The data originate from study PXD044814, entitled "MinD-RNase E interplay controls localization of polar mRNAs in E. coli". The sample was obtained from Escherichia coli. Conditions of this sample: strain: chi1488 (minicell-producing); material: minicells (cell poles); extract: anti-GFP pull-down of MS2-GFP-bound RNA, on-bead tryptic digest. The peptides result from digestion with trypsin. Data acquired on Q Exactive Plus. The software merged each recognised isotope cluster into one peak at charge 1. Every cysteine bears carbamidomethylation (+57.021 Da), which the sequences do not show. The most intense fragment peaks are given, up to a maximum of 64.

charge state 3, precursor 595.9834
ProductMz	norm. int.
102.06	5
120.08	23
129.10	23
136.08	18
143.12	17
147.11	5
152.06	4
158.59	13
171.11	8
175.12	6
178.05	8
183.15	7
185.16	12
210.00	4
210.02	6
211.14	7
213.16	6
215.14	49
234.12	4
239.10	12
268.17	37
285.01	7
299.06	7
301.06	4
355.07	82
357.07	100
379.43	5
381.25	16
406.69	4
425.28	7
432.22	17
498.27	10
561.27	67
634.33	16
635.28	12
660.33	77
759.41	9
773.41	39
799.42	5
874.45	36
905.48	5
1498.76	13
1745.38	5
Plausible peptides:
  GLTNEALNVTLVEAGER, fairly high
Chemical formula: C75H128N22O28 | Theoretical neutral mass: 1784.9268 Da | Precursor mass error: +0.9 ppm | From protein: Type II NADH:quinone oxidoreductase (ndh, P00393) | Protein positions: 203-219 | Organism: Escherichia coli | Measured neutral mass: 1784.928 Da | Residues whose order the peaks leave open: G1-L2, T3-V9, A14-E16
Fragment matches: 102.06 E immonium, 143.12 a2, 171.11 b2, 175.12 y1, 432.22 y4, 561.27 y5, 660.33 y6, 773.41 y7, 799.42 y15-H2O^2+, 874.45 y8